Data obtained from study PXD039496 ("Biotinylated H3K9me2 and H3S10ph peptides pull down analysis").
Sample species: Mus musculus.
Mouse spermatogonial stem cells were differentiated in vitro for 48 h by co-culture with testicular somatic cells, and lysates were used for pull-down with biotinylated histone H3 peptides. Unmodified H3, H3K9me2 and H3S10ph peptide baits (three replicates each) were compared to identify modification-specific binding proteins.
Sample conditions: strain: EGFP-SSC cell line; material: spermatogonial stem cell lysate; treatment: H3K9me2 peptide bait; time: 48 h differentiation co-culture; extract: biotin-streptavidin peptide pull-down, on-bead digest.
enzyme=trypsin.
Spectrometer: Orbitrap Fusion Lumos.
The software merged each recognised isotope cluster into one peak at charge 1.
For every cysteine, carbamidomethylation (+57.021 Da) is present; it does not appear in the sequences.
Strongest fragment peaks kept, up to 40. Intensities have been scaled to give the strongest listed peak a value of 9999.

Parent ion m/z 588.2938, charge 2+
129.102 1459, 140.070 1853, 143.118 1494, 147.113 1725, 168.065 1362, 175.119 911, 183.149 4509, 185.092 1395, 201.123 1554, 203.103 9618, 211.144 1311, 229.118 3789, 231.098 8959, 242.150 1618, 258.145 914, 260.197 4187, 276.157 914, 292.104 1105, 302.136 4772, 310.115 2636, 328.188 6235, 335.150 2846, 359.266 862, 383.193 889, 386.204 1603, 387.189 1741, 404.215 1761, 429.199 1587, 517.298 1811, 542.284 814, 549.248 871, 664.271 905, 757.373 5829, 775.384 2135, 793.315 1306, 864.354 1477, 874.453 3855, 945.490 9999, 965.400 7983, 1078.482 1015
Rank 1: TEAVT(+27.99)EIQEK
ID confidence: high
Mass error: +1.1 ppm; Cleavages seen: 7 of 9; Protein: Nucleolar RNA helicase 2 (Ddx21, Q9JIK5); Position in protein: 759-768; Protein's organism: Mus musculus; Order taken from the database: T1-E2, T5-E6
Assigned peaks:
147.113 → y1
276.157 → y2
404.215 → y3
517.298 → y4
775.384 → y6
874.453 → y7
945.490 → y8
231.098 → b2
302.136 → b3
129.102 → y1-H2O
258.145 → y2-H2O
386.204 → y3-H2O
387.189 → y3-NH3
757.373 → y6-H2O
383.193 → b4-H2O
203.103 → a2
201.123 → int(VT(+27.99)-CO)
229.118 → int(VT(+27.99))
242.150 → int(IQ)
429.199 → int(EAVT(+27.99))